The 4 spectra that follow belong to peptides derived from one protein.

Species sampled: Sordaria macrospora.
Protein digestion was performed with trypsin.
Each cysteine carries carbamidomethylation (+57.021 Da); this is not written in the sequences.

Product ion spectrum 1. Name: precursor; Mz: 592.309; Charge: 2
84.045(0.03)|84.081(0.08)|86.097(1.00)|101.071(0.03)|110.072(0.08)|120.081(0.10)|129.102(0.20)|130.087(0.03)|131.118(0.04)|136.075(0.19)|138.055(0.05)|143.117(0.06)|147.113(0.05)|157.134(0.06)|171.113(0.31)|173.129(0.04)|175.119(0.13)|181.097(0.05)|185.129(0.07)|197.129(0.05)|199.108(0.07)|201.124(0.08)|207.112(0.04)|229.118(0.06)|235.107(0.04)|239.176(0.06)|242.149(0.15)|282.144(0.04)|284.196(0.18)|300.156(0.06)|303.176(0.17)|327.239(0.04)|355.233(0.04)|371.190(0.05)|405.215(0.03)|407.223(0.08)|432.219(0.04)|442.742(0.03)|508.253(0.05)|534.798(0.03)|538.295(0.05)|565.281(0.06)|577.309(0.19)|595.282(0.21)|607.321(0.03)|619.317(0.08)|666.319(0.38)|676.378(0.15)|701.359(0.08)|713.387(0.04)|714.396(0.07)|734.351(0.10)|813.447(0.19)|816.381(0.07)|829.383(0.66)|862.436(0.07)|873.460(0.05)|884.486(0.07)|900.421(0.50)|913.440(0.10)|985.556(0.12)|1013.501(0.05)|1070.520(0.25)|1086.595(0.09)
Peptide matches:
#1 IGLAYAYEQR, confident
Ions assigned:
mz,ion
175.119,y1
303.176,y2
432.219,y3
595.282,y4
666.319,y5
829.383,y6
900.421,y7
1013.501,y8
1070.520,y9
171.113,b2
284.196,b3
355.233,b4
143.117,a2
327.239,a4
157.134,int LA-CO
185.129,int LA
207.112,int AY-CO
235.107,int AY
242.149,int GLA
405.215,int GLAY
84.045,E-H2O immonium
86.097,L/I immonium
101.071,Q immonium
136.075,Y immonium

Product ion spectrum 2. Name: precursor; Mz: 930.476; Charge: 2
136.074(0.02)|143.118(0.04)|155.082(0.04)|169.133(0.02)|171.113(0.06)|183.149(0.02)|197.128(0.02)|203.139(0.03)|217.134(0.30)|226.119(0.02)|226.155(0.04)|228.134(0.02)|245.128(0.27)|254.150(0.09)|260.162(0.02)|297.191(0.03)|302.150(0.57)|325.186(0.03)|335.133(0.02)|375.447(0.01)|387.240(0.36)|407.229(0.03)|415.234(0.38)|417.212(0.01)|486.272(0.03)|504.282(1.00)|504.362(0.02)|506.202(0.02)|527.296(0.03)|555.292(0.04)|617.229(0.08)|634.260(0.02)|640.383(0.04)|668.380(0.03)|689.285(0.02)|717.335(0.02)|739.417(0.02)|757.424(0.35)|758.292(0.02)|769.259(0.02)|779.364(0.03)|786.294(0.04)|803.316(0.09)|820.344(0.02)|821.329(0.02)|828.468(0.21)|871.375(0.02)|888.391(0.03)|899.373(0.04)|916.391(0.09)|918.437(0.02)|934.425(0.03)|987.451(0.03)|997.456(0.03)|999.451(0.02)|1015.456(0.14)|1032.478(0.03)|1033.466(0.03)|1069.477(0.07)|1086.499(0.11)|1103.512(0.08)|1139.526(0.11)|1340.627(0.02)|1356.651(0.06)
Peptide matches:
#1 NGYGNQWLVAPGVPFGLA, confident
Ions assigned:
mz,ion
203.139,y2
260.162,y3
407.229,y4
504.282,y5
757.424,y8
828.468,y9
335.133,b3
506.202,b5
634.260,b6
820.344,b7
1032.478,b9
1103.512,b10
1356.651,b13
617.229,b6-NH3
803.316,b7-NH3
916.391,b8-NH3
1015.456,b9-NH3
1086.499,b10-NH3
143.118,int VA-CO
155.082,int PG
169.133,int VP-CO
171.113,int VA
197.128,int VP
217.134,int PF-CO
226.119,int APG
245.128,int PF
254.150,int PGV
302.150,int PFG
325.186,int VAPG
415.234,int PFGL
527.296,int QWLV
555.292,int PGVPFG
136.074,Y immonium

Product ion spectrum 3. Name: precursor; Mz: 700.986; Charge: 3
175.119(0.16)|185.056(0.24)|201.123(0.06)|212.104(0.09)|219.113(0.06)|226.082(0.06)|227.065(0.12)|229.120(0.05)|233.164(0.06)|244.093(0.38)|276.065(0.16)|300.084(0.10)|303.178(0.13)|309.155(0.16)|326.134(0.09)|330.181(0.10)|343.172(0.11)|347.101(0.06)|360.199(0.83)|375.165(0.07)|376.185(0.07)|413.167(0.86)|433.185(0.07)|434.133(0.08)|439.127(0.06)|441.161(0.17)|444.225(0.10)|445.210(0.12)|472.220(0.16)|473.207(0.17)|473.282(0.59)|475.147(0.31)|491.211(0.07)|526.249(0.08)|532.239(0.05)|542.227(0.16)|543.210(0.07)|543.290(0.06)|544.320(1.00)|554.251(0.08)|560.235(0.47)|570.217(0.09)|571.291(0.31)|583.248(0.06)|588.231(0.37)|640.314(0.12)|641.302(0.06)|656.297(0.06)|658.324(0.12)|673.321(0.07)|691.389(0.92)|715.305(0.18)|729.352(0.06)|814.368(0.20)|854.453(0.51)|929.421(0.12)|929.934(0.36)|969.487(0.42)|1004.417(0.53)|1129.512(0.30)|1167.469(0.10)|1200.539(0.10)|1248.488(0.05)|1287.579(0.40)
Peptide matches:
#1 DQPPNYVSACDYFALGGAR, confident
Ions assigned:
mz,ion
175.119,y1
303.178,y3
360.199,y4
473.282,y5
544.320,y6
691.389,y7
854.453,y8
969.487,y9
1129.512,y10
1200.539,y11
1287.579,y12
244.093,b2
715.305,b6
814.368,b7
343.172,y4-NH3
226.082,b2-H2O
227.065,b2-NH3
212.104,int PN
219.113,int FA
276.065,int CD
309.155,int PPN
347.101,int ACD
375.165,int PNY
434.133,int SACD
439.127,int CDY
472.220,int PPNY
571.291,int PPNYV
658.324,int PPNYVS

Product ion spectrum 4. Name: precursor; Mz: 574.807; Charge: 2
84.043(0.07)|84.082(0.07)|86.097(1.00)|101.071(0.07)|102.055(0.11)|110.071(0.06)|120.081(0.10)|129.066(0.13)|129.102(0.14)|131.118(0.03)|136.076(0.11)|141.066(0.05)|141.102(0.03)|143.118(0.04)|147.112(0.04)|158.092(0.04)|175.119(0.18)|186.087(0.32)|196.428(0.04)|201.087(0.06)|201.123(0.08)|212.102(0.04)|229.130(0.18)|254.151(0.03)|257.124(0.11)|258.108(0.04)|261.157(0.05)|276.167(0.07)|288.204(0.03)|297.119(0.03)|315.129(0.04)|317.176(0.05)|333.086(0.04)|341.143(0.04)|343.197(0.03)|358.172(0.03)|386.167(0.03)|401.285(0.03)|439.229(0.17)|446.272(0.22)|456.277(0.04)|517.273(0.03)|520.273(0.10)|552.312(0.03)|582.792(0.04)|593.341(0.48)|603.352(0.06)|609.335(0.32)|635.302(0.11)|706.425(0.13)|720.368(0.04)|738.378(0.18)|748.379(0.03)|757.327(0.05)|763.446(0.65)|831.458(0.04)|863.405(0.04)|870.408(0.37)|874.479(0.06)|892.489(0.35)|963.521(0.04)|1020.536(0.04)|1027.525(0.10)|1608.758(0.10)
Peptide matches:
#1 AGGAEGLFGTLR, confident
Ions assigned:
mz,ion
175.119,y1
288.204,y2
446.272,y4
593.341,y5
706.425,y6
763.446,y7
892.489,y8
963.521,y9
129.066,b2
186.087,b3
257.124,b4
386.167,b5
874.479,y8-H2O
101.071,a2
158.092,a3
229.130,a4
358.172,a5
201.087,int AE
258.108,int GAE
315.129,int GGAE
84.043,E-H2O immonium
86.097,L/I immonium
102.055,E immonium
120.081,F immonium

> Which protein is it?
Amidase domain-containing protein (SMACR_00502, A0A8S9A442).

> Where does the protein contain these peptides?
DQPPNYVSACDYFALGGAR (294-312), AGGAEGLFGTLR (446-457), NGYGNQWLVAPGVPFGLA (499-516), IGLAYAYEQR (528-537).

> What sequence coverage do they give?
Sequence coverage is 10% (59 of 582 residues).